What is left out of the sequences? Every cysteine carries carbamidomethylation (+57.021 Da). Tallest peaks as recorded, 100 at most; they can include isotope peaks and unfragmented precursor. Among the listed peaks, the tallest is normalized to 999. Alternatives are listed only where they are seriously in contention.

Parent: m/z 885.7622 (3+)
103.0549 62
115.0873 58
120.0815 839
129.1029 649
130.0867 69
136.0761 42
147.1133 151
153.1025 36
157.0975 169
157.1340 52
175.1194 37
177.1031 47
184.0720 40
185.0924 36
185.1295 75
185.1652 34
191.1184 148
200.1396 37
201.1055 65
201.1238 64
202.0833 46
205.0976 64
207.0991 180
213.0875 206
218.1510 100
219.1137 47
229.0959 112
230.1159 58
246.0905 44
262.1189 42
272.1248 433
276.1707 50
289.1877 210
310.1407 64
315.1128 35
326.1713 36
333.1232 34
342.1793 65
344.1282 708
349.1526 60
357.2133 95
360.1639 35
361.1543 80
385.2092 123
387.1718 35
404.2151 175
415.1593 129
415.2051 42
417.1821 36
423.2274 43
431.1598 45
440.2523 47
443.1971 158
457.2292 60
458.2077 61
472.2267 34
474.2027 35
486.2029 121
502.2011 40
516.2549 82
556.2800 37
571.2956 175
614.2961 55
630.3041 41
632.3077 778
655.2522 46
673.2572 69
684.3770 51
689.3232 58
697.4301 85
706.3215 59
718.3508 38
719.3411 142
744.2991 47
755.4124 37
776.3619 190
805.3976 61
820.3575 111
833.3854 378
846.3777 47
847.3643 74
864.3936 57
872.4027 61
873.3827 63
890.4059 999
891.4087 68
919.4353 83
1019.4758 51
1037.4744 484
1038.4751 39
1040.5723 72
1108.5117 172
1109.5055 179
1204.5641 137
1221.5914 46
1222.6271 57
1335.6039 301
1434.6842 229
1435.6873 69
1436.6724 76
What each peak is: 147.1133 y_1 | 218.1510 y_2 | 289.1877 y_3 | 404.2151 y_4 | 632.3077 y_6 | 719.3411 y_7 | 776.3619 y_8 | 833.3854 y_9 | 890.4059 y_10 | 1037.4744 y_11 | 1108.5117 y_12 | 1221.5914 y_13 | 157.0975 b_2 | 272.1248 b_3 | 385.2092 b_4 | 516.2549 b_5 | 864.3936 b_8 | 1204.5641 b_11 | 1335.6039 b_12 | 1434.6842 b_13 | 130.0867 y_1-NH3 | 200.1396 y_2-H2O | 201.1238 y_2-NH3 | 614.2961 y_6-H2O | 872.4027 y_10-H2O | 873.3827 y_10-NH3 | 846.3777 b_8-H2O | 847.3643 b_8-NH3 | 129.1029 a_2 | 357.2133 a_4 | 157.1340 internal-IA-CO | 177.1031 internal-FG-CO | 184.0720 internal-NS-H2O | 185.0924 internal-SP | 185.1295 internal-IA | 191.1184 internal-AF-CO | 202.0833 internal-NS | 205.0976 internal-FG | 213.0875 internal-PD | 219.1137 internal-AF | 246.0905 internal-MN | 262.1189 internal-FGG | 276.1707 internal-FK | 315.1128 internal-MNS-H2O | 333.1232 internal-MNS | 344.1282 internal-PDM | 349.1526 internal-NSF | 431.1598 internal-SPMD | 443.1971 internal-PDMV | 472.2267 internal-KPDM | 474.2027 internal-DLMN | 486.2029 internal-PMDAA | 556.2800 internal-PDMVI | 120.0815 immonium F | 891.4087 y_10 isotope | 1038.4751 y_11 isotope | 1109.5055 y_12 isotope | 1435.6873 b_13 isotope
Peptide call: GVDLMNSFKPDMVIAFGGGSPMDAAK, firm, 99%
Elemental formula: C116H183N29O36S3; Monoisotopic mass: 2654.2543 Da; Precursor error: +4.0 ppm; Matched intensity: 79%; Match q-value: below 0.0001; Neutral mass: 2654.265 Da; Stretches of unproven order: G1-V2, N6-F8, K9-D11, P21-M22

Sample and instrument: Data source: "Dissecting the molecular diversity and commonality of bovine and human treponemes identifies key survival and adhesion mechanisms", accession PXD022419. Conditions of this sample: material: cell pellet. Enzyme: trypsin. The instrument used was Q Exactive.